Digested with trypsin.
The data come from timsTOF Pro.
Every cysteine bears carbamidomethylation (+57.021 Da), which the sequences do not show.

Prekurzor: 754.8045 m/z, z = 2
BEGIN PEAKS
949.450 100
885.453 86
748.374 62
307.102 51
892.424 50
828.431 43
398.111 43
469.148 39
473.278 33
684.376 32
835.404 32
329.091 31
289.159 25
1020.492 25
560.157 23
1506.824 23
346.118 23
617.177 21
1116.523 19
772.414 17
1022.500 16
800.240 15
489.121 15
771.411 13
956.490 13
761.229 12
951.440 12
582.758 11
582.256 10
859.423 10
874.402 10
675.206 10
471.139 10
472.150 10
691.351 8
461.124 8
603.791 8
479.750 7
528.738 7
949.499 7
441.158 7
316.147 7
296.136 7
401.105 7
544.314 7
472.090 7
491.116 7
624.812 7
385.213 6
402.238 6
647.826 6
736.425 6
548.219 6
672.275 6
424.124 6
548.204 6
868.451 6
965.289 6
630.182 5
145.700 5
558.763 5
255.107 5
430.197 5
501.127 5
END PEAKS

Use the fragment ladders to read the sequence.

Precursor record: m/z 754.8045 | charge 2+ | neutral mass 1507.594 Da.

y ions read from the C-terminal end; the starting point is water plus a proton (19.018):
y 289.159: +270.141 = possibly N + R (order not shown)
y 402.238: +113.079 = L/I
y 473.278: +71.040 = A
y 544.314: +71.036 = A
y 691.351: +147.037 = M(+15.99)
y 748.374: +57.023 = G
y 835.404: +87.030 = S
y 892.424: +57.020 = G
y 949.450: +57.026 = G
y 1020.492: +71.042 = A
Last y -> MH+ (whole peptide): 488.11 = an unread stretch

b ions read from the N-terminal end; the starting point is a proton (1.007):
b 329.091: +328.084 = an unread stretch
b 489.121: +160.030 = C(+57.02)
b 560.157: +71.036 = A
b 617.177: +57.020 = G
b 761.229: +144.052 = possibly G + S (order not shown)
b 965.289: +204.060 = possibly G + M(+15.99) (order not shown)

That gives <gap 328.084>CAGGSGM[+15.9949]AAL<gap 270.141>; these steps do not settle the rest. L stands for leucine or isoleucine, which have the same mass.

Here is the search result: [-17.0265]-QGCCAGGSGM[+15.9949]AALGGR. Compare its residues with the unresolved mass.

328.084 = [-17.0265]-QGC[+57.0215] (calculated 328.084)
270.141 = GGR (calculated 270.144)
Peptide mass: 1507.597 Da (calculated).

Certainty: 99%
Marked peaks:
289.159	y3
402.238	y4
473.278	y5
544.314	y6
691.351	y7
748.374	y8
835.404	y9
892.424	y10
949.450	y11
1020.492	y12
329.091	b3
489.121	b4
560.157	b5
617.177	b6
761.229	b8
965.289	b10
385.213	y4-17
684.376	y8-64
771.411	y9-64
828.431	y10-64
874.402	y10-18
885.453	y11-64
956.490	y12-64
582.256	y13-17^2
472.090	b4-17
800.240	b9-18
461.124	a4
346.118	int(CAGG)
582.758	y13-17^2 M+1